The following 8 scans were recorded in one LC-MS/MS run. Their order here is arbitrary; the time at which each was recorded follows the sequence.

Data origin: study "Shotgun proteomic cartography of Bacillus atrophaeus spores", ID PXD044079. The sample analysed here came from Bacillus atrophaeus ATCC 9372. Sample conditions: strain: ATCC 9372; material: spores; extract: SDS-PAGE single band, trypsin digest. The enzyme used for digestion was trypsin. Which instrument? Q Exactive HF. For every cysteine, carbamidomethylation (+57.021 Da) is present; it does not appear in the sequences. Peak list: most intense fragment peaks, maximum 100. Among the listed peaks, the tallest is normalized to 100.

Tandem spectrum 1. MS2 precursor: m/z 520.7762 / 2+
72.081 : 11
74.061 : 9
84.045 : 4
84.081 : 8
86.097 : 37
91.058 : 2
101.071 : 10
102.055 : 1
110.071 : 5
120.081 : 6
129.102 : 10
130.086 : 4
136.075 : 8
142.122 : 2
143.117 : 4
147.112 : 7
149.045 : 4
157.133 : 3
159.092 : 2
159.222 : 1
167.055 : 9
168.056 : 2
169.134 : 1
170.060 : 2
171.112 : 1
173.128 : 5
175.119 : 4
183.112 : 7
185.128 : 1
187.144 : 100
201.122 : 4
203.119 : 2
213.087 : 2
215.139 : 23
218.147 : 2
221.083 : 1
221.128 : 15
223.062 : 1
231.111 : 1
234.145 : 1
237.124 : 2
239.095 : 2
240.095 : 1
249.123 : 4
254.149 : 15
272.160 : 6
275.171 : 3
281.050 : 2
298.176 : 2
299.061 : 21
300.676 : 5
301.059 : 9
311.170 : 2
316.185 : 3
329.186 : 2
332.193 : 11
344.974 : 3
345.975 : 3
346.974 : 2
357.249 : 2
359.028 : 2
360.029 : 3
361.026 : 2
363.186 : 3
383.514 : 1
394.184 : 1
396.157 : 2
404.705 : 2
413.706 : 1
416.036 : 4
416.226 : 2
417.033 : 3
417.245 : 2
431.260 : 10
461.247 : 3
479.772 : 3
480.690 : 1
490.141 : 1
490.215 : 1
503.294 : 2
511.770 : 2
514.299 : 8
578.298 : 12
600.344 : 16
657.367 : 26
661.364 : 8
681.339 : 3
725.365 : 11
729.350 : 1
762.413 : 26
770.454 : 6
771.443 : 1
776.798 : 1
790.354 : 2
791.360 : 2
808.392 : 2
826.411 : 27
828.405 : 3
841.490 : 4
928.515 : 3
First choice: TLTFM(+15.99)VGGAK (confidence 99%)
Fragment assignments:
- immonium V, 72.08
- a1, 74.06
- immonium K-NH3, 84.08
- immonium L/I, 86.10
- immonium F, 120.08
- y1-H2O, 129.10
- y1-NH3, 130.09
- y1, 147.11
- a2, 187.14
- y2-NH3, 201.12
- b2, 215.14
- y2, 218.15
- int TF-CO, 221.13
- int TF-H2O, 231.11
- int TF, 249.12
- y3, 275.17
- b3-H2O, 298.18
- b3, 316.19
- y4, 332.19
- y7(2+), 363.19
- int TFM(+15.99), 396.16
- y8-H2O(2+), 404.71
- y8(2+), 413.71
- y5, 431.26
- y9-H2O(2+), 461.25
- p-H2O(2+), 511.77
- y6-CH4SO, 514.30
- y6, 578.30
- y7-CH4SO, 661.36
- y7, 725.37
- y8-CH4SO, 762.41
- y8-H2O, 808.39
- y8, 826.41
Probably mixed in: LSALGPGGLTR, 2+, precursor 521.31. Ions: y1 175.12, b3 272.16, y5 503.29, y6 600.34, y7 657.37, y8 770.45, y9 841.49, y10 928.52
Eluted at 65.0 min

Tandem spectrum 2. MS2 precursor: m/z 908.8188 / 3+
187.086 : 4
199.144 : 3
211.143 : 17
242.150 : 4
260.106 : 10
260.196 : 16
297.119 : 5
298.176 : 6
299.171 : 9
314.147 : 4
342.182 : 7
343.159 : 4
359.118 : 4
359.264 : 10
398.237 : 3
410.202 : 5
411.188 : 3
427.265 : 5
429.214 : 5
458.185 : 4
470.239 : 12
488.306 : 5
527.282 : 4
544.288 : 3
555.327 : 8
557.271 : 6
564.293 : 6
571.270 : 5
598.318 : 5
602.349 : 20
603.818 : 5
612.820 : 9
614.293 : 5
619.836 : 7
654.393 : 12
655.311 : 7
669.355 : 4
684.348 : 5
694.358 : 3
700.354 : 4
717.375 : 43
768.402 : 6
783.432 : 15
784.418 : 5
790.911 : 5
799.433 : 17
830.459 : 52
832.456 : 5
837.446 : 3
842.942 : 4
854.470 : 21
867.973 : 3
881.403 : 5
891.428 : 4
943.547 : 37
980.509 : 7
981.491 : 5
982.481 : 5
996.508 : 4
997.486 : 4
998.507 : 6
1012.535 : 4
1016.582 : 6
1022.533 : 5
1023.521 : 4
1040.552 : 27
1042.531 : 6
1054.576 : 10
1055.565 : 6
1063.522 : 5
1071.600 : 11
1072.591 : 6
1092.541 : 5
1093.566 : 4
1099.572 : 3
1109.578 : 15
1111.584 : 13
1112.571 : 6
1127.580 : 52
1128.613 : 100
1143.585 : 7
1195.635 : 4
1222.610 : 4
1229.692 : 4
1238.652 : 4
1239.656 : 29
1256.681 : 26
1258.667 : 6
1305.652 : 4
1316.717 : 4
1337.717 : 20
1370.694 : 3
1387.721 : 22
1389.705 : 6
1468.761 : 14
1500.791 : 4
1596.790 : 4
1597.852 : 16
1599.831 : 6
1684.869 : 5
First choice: KQGIQVEAWSPLMQGQLLDNEVLK (confidence 99%)
Fragment assignments:
- int PL, 211.14
- int IQ, 242.15
- int MQ, 260.11
- y2, 260.20
- int SPL, 298.18
- int QGI, 299.17
- int QGQ, 314.15
- int PLM, 342.18
- int LDN, 343.16
- int DNE, 359.12
- y3, 359.26
- int GIQV, 398.24
- b4, 427.27
- int SPLM, 429.21
- int DNEV, 458.19
- int PLMQ, 470.24
- y4, 488.31
- b5, 555.33
- b10(2+), 564.29
- y5, 602.35
- b11-H2O(2+), 603.82
- b11(2+), 612.82
- y11-H2O(2+), 619.84
- b6, 654.39
- b12(2+), 669.36
- y12(2+), 694.36
- y6-NH3, 700.35
- y6, 717.38
- b7, 783.43
- y14-NH3(2+), 790.91
- y14(2+), 799.43
- y7, 830.46
- b8-NH3, 837.45
- y15(2+), 842.94
- b8, 854.47
- y8, 943.55
- b9-H2O, 1022.53
- b9-NH3, 1023.52
- b9, 1040.55
- y9-NH3, 1054.58
- y9, 1071.60
- b10-H2O, 1109.58
- y10-NH3, 1111.58
- b10, 1127.58
- y10, 1128.61
- y11-NH3, 1239.66
- y11, 1256.68
- b12, 1337.72
- y12-NH3, 1370.69
- y12, 1387.72
- b13, 1468.76
- y13, 1500.79
- y14, 1597.85
- y15, 1684.87
Eluted at 111.2 min

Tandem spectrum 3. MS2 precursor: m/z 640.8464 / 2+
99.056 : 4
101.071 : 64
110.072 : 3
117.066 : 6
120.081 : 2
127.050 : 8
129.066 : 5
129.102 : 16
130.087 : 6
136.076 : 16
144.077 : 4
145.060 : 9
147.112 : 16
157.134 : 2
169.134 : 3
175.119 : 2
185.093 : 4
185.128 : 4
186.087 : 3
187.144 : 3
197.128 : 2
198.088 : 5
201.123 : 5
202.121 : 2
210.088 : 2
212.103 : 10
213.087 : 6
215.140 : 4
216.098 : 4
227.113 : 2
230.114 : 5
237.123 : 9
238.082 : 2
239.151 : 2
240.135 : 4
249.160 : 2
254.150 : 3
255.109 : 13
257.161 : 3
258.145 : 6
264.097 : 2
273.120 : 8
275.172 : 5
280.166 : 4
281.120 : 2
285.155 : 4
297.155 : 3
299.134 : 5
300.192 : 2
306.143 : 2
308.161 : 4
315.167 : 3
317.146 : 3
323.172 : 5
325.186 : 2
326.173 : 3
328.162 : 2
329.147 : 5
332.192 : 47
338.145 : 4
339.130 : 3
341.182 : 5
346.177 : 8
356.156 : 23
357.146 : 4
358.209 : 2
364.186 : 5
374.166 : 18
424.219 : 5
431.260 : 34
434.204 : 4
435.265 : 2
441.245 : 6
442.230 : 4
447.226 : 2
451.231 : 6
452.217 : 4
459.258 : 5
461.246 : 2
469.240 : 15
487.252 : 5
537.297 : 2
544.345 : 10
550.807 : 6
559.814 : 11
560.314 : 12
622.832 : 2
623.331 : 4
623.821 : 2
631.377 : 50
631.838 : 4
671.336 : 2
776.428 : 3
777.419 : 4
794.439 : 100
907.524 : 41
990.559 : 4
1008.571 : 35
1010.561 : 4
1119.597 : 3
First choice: GSQTLYSIVGQK (confidence 99%)
Fragment assignments:
- immonium Q, 101.07
- a2, 117.07
- b2-H2O, 127.05
- y1-H2O, 129.10
- y1-NH3, 130.09
- immonium Y, 136.08
- b2, 145.06
- y1, 147.11
- int GQ, 186.09
- int TL-CO, 187.14
- int TL-H2O, 197.13
- int SQ-H2O, 198.09
- int SI, 201.12
- int QT-CO, 202.12
- int QT-H2O, 212.10
- int TL, 215.14
- int SQ, 216.10
- int QT, 230.11
- b3-H2O, 255.11
- y2-H2O, 257.16
- y2-NH3, 258.15
- b3, 273.12
- y2, 275.17
- int VGQ, 285.16
- int SQT-H2O, 299.13
- int SIV, 300.19
- y3-NH3, 315.17
- int SQT, 317.15
- y3, 332.19
- int LYS-H2O, 346.18
- b4-H2O, 356.16
- int LYS, 364.19
- b4, 374.17
- y4, 431.26
- a5, 459.26
- b5-H2O, 469.24
- b5, 487.25
- y5, 544.35
- y10-H2O(2+), 559.81
- y10-H2O(2+) iso1, 560.31
- y6, 631.38
- p-H2O(2+), 631.84
- y7-H2O, 776.43
- y7-NH3, 777.42
- y7, 794.44
- y8, 907.52
- y9-H2O, 990.56
- y9, 1008.57
- y10-NH3, 1119.60
Eluted at 72.8 min

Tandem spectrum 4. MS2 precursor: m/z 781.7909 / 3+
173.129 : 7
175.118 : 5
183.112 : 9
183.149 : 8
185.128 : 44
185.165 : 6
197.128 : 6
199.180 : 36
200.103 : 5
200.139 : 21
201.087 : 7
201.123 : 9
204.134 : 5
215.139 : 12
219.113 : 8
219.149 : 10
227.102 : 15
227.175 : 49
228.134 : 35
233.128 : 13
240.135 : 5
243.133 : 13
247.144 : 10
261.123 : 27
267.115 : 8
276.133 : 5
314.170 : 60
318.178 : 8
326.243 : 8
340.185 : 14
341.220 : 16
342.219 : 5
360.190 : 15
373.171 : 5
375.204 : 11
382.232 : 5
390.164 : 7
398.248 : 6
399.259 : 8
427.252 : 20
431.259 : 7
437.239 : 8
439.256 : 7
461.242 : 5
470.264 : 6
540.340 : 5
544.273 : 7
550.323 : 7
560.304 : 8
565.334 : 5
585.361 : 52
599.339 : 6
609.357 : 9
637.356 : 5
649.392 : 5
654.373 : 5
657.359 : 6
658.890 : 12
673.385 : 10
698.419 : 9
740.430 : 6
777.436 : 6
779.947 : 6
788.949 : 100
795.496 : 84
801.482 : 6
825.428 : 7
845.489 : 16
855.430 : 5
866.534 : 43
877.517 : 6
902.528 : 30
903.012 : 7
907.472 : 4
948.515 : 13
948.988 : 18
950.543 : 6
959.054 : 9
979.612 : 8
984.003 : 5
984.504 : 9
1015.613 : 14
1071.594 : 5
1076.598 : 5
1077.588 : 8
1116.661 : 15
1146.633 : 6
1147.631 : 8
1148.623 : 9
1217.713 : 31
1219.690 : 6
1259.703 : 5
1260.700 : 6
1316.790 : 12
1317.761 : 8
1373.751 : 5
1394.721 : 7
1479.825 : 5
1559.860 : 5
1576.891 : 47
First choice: LAELLNIPYVTTITKLEINGK (confidence 99%)
Fragment assignments:
- b2, 185.13
- y2, 204.13
- b3, 314.17
- y3, 318.18
- int LLN, 341.22
- int PYV, 360.19
- a4, 399.26
- b4, 427.25
- y4, 431.26
- int PYVT, 461.24
- b5, 540.34
- y10-NH3(2+), 550.32
- y5, 560.30
- y11(2+), 609.36
- b6-NH3, 637.36
- b6, 654.37
- y12(2+), 658.89
- y6, 673.39
- y13(2+), 740.43
- y14-H2O(2+), 779.95
- y14(2+), 788.95
- y7, 801.48
- y15(2+), 845.49
- y8, 902.53
- y17-NH3(2+), 950.54
- y17(2+), 959.05
- y9, 1015.61
- y19-NH3(2+), 1071.59
- y10, 1116.66
- y11, 1217.71
- y12, 1316.79
- y13, 1479.83
- y14-NH3, 1559.86
- y14, 1576.89
Eluted at 115.4 min

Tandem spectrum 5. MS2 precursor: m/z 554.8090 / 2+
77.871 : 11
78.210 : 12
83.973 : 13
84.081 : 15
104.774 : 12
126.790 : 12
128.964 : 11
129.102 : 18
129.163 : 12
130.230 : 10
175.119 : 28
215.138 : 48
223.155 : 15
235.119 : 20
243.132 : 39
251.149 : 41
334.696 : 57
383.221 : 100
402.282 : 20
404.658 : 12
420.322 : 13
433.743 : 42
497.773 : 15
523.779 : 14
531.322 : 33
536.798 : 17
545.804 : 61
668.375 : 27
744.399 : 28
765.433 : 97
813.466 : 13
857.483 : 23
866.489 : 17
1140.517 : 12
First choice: ELTPHEVKR (confidence 99%)
Fragment assignments:
- immonium K-NH3, 84.08
- y1, 175.12
- a2, 215.14
- int PH, 235.12
- b2, 243.13
- y5(2+), 334.70
- y6(2+), 383.22
- y3, 402.28
- y7(2+), 433.74
- y4, 531.32
- p-H2O(2+), 545.80
- y5, 668.38
- y6, 765.43
- y7, 866.49
Eluted at 16.7 min

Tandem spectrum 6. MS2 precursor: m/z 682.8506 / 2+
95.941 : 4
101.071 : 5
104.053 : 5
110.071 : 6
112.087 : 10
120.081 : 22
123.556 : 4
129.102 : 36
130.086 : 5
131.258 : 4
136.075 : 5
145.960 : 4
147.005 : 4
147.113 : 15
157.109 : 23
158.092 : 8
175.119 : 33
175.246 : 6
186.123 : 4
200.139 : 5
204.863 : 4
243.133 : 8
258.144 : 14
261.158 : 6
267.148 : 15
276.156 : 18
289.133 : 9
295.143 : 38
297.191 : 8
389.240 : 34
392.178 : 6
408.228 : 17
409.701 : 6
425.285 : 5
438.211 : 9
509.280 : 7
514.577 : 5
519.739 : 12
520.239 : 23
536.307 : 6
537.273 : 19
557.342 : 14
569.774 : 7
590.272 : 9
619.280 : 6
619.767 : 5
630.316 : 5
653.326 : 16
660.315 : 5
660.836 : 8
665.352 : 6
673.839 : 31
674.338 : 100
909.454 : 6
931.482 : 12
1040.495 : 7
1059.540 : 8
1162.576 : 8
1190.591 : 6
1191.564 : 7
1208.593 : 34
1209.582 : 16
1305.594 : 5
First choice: RPAMFNTLQMR (confidence 99%)
Fragment assignments:
- immonium Q, 101.07
- immonium M, 104.05
- immonium R-NH3, 112.09
- immonium F, 120.08
- y1-H2O, 157.11
- y1-NH3, 158.09
- y1, 175.12
- y2-NH3, 289.13
- b7(2+), 409.70
- p-H2O(2+), 673.84
- p-NH3(2+), 674.34
- y7, 909.45
- b8, 931.48
- y8, 1040.50
- b9, 1059.54
- b10, 1190.59
- y10-NH3, 1191.56
- y10, 1208.59
Eluted at 63.5 min

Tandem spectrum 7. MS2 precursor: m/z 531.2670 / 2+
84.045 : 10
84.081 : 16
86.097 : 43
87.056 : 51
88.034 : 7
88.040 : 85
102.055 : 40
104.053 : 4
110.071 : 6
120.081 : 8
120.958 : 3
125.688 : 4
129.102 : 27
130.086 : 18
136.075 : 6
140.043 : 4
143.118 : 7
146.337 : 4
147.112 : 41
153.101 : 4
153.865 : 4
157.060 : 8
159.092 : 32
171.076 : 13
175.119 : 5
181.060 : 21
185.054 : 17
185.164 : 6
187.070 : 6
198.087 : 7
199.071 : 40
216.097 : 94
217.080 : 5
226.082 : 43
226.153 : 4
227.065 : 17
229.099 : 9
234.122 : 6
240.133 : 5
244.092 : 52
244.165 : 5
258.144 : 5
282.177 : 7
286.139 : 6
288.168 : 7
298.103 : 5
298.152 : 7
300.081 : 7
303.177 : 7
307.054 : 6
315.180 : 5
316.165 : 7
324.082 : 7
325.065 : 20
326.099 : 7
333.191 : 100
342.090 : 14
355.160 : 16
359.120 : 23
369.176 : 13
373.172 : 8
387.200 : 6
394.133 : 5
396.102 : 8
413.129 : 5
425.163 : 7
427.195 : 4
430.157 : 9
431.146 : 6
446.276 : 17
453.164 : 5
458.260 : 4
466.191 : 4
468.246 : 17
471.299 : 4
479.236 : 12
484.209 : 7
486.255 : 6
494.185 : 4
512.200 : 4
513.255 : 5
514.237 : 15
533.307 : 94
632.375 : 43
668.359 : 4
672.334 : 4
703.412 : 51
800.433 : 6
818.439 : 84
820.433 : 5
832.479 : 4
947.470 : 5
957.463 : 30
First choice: NEDAVSLWK (confidence 99%)
Fragment assignments:
- immonium E-H2O, 84.05
- immonium K-NH3, 84.08
- immonium L/I, 86.10
- a1, 87.06
- immonium D, 88.04
- immonium E, 102.06
- y1-H2O, 129.10
- y1-NH3, 130.09
- y1, 147.11
- immonium W, 159.09
- int DA, 187.07
- a2, 216.10
- b2-H2O, 226.08
- b2-NH3, 227.07
- int AVS-H2O, 240.13
- b2, 244.09
- int AVS, 258.14
- int DAV, 286.14
- y2-H2O, 315.18
- y2-NH3, 316.17
- y2, 333.19
- b3-NH3, 342.09
- b3, 359.12
- int DAVS, 373.17
- int SLW, 387.20
- b4-NH3, 413.13
- b4, 430.16
- y3, 446.28
- b5-NH3, 512.20
- y4, 533.31
- y5, 632.38
- y6, 703.41
- y7-H2O, 800.43
- y7, 818.44
Eluted at 74.4 min

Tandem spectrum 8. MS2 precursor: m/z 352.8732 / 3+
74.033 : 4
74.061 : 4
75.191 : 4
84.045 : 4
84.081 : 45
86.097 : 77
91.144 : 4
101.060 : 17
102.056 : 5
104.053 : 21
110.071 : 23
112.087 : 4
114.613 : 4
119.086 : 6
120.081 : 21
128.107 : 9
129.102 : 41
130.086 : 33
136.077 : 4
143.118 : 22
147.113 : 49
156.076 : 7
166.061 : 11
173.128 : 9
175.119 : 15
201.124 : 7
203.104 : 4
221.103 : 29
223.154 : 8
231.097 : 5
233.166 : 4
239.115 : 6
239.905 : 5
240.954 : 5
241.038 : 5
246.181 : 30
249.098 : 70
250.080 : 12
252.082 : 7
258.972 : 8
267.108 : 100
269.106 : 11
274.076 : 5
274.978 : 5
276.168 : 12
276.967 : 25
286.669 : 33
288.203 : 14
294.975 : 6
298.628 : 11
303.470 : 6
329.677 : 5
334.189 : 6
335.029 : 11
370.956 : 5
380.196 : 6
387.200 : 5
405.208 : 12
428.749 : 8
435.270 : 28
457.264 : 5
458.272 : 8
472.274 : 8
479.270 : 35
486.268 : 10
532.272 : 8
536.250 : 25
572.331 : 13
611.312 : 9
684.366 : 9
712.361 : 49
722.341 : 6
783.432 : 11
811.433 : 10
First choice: VTERVPEVK (confidence 99%)
Fragment assignments:
- y1(2+), 74.06
- immonium E-H2O, 84.05
- immonium K-NH3, 84.08
- immonium E, 102.06
- immonium R-NH3, 112.09
- y1-H2O, 129.10
- y1-NH3, 130.09
- y1, 147.11
- a2, 173.13
- b2, 201.12
- y2, 246.18
- y7(2+), 428.75
- a4, 458.27
- y4, 472.27
- y8(2+), 479.27
- b4, 486.27
- a7, 783.43
- b7, 811.43
Eluted at 29.9 min